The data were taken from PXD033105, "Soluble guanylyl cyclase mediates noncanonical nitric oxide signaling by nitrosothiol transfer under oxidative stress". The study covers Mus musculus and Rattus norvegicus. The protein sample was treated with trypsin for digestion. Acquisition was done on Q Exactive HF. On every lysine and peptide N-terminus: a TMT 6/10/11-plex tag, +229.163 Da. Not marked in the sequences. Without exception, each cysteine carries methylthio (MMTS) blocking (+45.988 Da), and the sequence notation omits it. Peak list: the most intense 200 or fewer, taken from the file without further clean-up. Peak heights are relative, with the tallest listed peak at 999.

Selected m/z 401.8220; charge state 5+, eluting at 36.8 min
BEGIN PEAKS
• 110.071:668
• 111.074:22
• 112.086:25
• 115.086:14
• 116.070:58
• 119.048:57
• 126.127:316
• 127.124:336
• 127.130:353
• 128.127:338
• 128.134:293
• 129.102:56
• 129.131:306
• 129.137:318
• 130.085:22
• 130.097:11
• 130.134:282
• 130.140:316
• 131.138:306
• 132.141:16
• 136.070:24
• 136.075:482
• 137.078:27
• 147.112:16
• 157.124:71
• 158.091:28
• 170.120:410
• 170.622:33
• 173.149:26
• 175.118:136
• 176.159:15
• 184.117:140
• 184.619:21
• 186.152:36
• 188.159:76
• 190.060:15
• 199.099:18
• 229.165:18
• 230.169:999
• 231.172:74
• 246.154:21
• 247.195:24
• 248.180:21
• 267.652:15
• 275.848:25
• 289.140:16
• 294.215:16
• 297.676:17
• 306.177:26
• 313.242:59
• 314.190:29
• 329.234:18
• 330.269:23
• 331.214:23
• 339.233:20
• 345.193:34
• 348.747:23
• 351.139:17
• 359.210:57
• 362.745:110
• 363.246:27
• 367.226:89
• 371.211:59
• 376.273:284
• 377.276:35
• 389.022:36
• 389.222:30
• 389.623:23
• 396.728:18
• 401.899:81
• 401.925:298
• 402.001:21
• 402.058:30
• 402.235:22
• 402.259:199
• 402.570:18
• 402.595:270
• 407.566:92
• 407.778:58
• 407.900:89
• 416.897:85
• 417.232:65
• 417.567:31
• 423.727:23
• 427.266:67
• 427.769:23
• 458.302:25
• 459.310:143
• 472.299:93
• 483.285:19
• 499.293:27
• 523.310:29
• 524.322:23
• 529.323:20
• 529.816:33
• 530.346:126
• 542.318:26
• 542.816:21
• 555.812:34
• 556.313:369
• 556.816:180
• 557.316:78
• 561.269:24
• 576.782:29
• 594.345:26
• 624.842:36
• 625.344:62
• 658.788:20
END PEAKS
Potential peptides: {"HKESGNHYAM(+15.99)K": 0.99}
Elemental formula: C79[13C]12H144N21[15N]3O24S; Calculated monoisotopic mass: 2004.0820 Da; Mass error: -4.2 ppm; Intensity explained: 70%; Observed mass: 2004.074 Da; Order not fixed by the main ion series: none
Fragment assignments: [(230.169, "tag ion"), (110.071, "imm. H"), (136.075, "imm. Y"), (556.313, "b6++"), (127.130, "reporter ion"), (128.127, "reporter ion"), (127.124, "reporter ion"), (129.137, "reporter ion"), (126.127, "reporter ion"), (130.140, "reporter ion"), (129.131, "reporter ion"), (131.138, "reporter ion"), (128.134, "reporter ion"), (376.273, "y1"), (130.134, "reporter ion"), (556.816, "b6++ iso1"), (459.310, "y2-CH4SO"), (184.117, "b1++"), (530.346, "y3-CH4SO"), (362.745, "b2++"), (367.226, "b1"), (416.897, "b7+++"), (557.316, "b6++ iso2"), (231.172, "tag ion iso1"), (427.266, "b3++"), (417.232, "b7+++ iso1"), (371.211, "b6+++"), (624.842, "b7++"), (389.022, "prec-CH4SO^5"), (377.276, "y1 iso1"), (417.567, "b7+++ iso2"), (389.222, "prec-CH4SO^5 iso1"), (523.310, "y2"), (576.782, "y8++"), (314.190, "b4+++"), (363.246, "b2++ iso1"), (499.293, "b5++"), (137.078, "imm. Y iso1"), (594.345, "y3"), (427.769, "b3++ iso1"), (111.074, "imm. H iso1"), (184.619, "b1++ iso1"), (339.233, "a1"), (297.676, "y3++"), (132.141, "reporter ion iso1")]